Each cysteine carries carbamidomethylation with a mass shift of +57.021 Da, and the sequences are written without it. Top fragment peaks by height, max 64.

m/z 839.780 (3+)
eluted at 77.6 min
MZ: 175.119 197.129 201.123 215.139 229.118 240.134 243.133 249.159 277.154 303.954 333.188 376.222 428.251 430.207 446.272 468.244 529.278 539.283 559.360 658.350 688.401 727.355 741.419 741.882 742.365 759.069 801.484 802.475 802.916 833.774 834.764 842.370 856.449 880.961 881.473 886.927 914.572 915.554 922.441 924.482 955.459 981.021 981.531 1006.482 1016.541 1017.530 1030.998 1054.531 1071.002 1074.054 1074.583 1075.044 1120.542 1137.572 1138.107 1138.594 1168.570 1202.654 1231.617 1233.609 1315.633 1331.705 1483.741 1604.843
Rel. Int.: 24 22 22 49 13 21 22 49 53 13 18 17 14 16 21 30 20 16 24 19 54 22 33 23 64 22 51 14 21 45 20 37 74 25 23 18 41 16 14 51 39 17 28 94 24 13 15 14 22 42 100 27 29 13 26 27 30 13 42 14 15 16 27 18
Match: EIKDAISGVGTDEKCLIEILASR (0.99)
Mods: only the fixed ones; Elemental formula: C107H185N29O38S; Monoisotopic mass: 2516.3156 Da; Intensity explained: 47%; Bond coverage: 16 of 22; Residues whose order the peaks leave open: E1-I2, G8-V9, G10-E13, A21-S22
Annotated peaks: 175.12: y1 | 201.12: internal-IS | 215.14: a2 | 243.13: b2 | 333.19: y3 | 428.25: internal-IKDA | 446.27: y4 | 468.24: b4-H2O | 539.28: b5-H2O | 559.36: y5 | 688.40: y6 | 759.07: y21+++ | 801.48: y7 | 802.92: y14++ | 833.77: prec-H2O+++ | 880.96: y16++ | 914.57: y8 | 924.48: y17++ | 981.02: y18++ | 981.53: y18++ M+1 | 1016.54: y19++ | 1054.53: b11-NH3 | 1074.05: y20++ | 1074.58: y9 | 1138.11: y21++ | 1168.57: b12-H2O | 1315.63: b13 | 1604.84: y14

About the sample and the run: The sample was prepared from Mus musculus. Proteolysis: trypsin. Mass spectrometer Q Exactive HF, fragmentation HCD.